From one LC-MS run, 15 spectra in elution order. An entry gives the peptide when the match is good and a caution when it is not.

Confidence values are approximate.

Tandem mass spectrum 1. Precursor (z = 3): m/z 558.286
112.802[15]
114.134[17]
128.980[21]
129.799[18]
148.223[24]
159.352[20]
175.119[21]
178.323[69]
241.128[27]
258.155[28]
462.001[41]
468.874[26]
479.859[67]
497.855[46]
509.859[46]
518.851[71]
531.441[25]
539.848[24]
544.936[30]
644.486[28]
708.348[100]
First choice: no reliable match

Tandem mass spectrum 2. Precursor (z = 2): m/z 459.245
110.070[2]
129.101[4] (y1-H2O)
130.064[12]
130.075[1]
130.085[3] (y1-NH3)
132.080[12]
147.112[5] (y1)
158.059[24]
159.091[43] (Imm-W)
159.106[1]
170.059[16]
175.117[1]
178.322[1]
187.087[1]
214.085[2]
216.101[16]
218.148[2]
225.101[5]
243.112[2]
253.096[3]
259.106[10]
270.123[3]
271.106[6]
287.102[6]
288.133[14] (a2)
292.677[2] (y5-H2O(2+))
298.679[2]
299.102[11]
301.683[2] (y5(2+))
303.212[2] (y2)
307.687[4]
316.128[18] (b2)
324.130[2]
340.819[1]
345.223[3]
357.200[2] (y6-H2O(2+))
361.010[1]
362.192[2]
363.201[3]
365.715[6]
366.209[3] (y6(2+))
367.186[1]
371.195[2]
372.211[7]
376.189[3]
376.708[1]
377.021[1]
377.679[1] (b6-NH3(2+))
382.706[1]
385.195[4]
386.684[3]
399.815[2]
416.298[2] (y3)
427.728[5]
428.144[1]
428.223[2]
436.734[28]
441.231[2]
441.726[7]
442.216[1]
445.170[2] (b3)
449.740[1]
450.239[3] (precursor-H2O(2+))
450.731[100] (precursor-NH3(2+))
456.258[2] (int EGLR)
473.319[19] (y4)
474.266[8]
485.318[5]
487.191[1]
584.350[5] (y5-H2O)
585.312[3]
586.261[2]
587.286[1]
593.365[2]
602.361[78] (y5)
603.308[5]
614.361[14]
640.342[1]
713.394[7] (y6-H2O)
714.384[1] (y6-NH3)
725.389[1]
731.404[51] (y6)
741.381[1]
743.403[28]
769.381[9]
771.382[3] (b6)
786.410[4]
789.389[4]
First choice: WEEGLRK
P(correct): 95%
Likely also present: GEHYVLAK, 2+, precursor 458.75. Ions: y2 at 218.15, b3 at 324.13, b4 at 487.19, b5 at 586.26, y5 at 593.37

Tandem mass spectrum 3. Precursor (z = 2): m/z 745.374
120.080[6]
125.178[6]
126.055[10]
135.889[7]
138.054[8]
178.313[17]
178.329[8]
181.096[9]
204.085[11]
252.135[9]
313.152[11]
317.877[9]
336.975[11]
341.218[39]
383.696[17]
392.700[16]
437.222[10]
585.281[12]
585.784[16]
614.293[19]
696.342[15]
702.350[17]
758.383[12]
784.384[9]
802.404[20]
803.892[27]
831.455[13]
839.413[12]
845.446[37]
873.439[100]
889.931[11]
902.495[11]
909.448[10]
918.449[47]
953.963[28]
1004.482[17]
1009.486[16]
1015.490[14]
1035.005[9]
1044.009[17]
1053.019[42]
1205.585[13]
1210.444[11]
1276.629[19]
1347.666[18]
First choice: no confident match

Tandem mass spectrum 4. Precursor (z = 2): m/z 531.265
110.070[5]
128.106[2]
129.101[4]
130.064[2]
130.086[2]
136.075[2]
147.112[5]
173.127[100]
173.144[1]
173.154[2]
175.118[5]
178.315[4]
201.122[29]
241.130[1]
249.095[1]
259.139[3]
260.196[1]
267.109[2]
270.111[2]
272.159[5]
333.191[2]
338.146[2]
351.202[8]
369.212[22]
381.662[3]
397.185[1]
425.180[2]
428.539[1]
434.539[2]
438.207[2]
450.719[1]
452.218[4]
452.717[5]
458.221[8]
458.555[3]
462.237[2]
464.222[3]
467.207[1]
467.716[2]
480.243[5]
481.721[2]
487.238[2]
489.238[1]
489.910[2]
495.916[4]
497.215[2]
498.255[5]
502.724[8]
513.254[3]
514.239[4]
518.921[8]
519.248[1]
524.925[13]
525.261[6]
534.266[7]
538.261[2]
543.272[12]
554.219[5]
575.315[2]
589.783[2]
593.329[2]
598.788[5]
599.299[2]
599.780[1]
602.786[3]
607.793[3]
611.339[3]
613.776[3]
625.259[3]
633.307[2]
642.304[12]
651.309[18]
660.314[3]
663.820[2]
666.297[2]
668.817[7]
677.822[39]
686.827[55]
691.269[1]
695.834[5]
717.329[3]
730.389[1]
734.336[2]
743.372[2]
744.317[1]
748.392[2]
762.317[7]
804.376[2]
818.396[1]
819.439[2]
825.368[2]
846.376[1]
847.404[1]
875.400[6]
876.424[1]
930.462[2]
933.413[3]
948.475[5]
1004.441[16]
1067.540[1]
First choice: not identified

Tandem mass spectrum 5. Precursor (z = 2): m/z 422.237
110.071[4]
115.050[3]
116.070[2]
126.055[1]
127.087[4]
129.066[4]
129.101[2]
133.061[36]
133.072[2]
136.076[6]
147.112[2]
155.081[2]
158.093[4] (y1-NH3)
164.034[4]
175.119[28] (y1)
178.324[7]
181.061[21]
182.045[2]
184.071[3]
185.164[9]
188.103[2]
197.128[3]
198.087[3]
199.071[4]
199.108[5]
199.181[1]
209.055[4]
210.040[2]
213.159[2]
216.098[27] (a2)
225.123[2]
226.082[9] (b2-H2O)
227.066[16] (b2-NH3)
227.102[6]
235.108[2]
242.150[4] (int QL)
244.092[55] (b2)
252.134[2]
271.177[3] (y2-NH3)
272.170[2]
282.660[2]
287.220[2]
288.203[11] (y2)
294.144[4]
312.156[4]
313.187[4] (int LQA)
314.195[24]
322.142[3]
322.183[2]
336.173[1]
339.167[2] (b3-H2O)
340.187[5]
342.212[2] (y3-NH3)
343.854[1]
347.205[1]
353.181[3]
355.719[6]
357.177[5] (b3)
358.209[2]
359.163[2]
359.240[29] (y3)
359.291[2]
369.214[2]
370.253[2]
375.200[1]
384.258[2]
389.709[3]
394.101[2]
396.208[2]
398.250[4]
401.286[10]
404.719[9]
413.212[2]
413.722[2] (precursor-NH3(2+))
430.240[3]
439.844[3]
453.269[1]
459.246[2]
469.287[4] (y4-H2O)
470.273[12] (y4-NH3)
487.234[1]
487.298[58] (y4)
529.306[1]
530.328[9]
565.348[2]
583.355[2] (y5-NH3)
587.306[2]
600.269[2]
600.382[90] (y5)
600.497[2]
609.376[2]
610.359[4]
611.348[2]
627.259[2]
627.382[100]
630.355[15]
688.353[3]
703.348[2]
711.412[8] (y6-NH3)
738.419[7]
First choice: DQLQALR
P(correct): 80%

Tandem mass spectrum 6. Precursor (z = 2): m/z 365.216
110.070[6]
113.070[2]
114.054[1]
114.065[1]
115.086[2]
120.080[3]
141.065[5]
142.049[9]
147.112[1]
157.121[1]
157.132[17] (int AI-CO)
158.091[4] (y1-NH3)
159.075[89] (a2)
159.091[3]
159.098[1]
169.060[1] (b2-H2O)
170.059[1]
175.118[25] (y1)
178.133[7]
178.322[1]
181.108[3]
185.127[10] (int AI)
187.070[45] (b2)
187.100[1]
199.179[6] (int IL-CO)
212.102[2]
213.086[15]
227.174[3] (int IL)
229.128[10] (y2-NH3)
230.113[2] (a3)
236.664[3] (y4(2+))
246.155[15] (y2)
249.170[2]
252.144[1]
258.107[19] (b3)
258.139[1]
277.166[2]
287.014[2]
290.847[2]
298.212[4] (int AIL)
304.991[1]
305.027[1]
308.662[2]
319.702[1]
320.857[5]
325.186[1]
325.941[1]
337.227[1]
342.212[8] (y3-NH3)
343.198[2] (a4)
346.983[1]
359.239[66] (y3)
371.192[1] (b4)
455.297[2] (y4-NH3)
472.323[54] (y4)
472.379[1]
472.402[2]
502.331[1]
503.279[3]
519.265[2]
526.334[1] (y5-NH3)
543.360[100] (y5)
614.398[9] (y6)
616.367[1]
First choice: DAAILAR
P(correct): 70%

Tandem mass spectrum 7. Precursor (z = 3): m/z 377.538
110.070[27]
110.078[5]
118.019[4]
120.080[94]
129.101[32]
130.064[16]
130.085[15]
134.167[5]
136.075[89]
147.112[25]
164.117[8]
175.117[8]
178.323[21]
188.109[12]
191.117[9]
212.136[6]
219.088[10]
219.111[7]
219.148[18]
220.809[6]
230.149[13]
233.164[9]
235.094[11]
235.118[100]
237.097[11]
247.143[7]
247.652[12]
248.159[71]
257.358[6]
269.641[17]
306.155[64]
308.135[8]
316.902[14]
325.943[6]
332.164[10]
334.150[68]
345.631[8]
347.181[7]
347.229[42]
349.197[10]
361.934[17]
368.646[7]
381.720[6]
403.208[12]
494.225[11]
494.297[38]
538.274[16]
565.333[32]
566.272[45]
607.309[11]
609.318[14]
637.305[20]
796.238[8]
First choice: unassigned

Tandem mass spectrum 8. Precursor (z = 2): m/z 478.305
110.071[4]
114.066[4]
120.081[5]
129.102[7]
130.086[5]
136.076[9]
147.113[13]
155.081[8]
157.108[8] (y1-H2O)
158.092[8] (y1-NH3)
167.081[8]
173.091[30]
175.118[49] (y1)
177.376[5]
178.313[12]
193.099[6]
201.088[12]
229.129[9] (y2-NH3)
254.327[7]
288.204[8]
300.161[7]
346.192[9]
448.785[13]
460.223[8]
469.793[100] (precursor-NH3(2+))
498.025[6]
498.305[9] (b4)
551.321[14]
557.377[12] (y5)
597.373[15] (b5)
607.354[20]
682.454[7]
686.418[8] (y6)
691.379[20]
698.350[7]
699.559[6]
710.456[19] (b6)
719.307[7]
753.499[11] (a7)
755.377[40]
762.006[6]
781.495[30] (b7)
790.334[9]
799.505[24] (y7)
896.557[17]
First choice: RIEVVLAR
P(correct): 98%

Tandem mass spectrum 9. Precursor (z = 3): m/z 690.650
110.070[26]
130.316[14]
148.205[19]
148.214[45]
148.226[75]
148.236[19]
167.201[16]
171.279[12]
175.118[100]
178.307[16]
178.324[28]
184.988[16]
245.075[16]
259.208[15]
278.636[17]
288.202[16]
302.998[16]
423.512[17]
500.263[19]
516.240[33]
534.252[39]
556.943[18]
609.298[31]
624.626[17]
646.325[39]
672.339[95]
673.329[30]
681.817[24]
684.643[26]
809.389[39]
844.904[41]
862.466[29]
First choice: no reliable match

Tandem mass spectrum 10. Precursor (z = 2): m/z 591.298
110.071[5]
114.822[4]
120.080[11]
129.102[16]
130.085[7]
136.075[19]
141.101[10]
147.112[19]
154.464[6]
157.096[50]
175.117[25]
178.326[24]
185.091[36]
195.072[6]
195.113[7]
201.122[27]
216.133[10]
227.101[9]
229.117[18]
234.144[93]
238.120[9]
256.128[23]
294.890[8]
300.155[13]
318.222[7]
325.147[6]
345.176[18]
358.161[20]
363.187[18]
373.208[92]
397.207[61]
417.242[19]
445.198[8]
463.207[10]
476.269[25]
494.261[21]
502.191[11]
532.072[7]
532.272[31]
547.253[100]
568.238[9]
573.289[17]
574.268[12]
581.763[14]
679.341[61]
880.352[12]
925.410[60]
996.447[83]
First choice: unassigned

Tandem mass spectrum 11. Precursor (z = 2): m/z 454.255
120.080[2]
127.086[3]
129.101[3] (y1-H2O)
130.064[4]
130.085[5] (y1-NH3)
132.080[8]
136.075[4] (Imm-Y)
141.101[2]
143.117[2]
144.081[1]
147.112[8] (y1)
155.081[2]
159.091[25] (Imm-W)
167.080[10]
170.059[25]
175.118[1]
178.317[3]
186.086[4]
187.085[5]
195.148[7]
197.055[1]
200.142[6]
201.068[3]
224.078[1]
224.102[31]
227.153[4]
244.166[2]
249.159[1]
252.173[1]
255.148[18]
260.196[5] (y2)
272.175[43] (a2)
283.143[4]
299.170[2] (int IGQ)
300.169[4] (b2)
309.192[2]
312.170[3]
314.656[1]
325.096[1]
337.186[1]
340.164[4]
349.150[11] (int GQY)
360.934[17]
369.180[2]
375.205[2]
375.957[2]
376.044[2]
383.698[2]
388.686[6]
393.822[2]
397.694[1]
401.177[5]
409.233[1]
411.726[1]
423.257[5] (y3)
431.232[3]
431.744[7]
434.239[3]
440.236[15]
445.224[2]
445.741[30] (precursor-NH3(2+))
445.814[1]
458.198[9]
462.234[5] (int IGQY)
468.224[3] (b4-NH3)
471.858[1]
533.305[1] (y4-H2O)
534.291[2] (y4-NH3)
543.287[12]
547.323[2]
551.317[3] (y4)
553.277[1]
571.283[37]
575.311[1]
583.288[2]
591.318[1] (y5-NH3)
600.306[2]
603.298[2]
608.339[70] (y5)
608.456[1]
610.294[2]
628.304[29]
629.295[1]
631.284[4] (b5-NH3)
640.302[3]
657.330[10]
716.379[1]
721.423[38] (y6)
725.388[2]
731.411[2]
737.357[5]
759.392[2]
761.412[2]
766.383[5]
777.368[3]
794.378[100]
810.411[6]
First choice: WIGQYIK
P(correct): 98%

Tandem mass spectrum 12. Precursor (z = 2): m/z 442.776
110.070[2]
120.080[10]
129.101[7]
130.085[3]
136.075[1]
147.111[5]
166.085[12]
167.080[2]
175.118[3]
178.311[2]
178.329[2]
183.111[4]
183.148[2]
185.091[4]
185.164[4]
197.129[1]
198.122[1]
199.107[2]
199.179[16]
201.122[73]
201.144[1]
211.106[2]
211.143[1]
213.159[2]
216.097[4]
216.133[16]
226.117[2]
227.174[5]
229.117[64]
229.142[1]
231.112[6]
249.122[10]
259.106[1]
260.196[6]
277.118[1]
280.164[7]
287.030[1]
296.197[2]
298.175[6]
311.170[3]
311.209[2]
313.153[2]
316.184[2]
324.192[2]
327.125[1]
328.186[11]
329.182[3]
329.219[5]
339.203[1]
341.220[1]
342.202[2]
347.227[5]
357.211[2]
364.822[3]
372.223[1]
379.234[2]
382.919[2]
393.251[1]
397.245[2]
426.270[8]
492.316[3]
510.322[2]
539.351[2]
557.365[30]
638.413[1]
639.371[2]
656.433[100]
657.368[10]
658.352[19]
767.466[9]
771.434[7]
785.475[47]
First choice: no confident match

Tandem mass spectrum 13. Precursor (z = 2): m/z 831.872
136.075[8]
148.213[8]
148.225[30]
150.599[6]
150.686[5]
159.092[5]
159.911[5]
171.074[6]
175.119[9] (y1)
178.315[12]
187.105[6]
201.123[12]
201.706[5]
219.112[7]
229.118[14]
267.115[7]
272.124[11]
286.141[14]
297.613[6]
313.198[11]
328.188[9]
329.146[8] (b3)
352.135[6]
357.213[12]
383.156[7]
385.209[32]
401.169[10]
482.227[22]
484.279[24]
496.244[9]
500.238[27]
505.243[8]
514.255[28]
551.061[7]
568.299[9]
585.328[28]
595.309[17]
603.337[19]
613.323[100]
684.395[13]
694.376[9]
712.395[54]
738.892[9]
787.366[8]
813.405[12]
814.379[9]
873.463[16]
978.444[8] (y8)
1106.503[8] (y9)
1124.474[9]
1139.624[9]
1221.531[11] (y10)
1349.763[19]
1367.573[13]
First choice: DVNLDQMTDNDLNR
P(correct): 85%

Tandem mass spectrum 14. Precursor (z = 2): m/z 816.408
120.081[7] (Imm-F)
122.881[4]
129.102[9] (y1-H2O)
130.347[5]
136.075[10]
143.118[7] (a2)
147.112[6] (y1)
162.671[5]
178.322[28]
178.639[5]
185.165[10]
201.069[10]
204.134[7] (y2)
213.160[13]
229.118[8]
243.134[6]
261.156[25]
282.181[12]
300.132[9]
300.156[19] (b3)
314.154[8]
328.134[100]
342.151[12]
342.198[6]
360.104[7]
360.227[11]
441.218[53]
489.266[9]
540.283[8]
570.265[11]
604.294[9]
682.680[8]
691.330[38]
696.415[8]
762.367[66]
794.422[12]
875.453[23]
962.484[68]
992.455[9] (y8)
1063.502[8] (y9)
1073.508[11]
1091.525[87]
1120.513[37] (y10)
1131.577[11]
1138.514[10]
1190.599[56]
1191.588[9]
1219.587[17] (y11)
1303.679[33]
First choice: IGELVGAAC[Nethylmaleimide]DQFVGK
P(correct): 90%
Likely also present: VC[Nethylmaleimide]IVESIASDEVGGK, 2+, precursor 815.90. Ions: y3 at 261.16, b2 at 328.13, y4 at 360.23, b3 at 441.22, y5 at 489.27, b4 at 540.28, y6 at 604.29, y7 at 691.33, y8 at 762.37, y9 at 875.45, y10 at 962.48, y11 at 1091.53, y12 at 1190.60, y13 at 1303.68

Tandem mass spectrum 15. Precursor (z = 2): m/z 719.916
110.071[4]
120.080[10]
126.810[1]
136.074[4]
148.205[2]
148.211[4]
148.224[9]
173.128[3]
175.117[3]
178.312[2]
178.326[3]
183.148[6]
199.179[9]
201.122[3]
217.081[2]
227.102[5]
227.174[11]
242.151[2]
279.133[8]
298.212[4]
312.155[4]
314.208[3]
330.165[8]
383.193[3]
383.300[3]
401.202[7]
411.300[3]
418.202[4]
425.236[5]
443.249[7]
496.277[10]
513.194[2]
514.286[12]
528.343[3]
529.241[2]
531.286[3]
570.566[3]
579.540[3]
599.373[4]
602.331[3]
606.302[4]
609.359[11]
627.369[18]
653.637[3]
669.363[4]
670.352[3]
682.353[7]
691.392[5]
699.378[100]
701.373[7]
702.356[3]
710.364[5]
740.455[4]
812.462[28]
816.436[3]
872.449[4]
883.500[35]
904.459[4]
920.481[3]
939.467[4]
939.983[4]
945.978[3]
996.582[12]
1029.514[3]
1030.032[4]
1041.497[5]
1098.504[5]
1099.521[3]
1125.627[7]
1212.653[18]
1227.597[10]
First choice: none found

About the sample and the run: Organisms in this study: Yarrowia lipolytica and Rhodotorula toruloides. Recorded for this sample: strain: IFO0880; material: cells; method: label-free data-dependent acquisition, Orbitrap Fusion Lumos. Digestion protease: trypsin. Precursor fragmentation: HCD.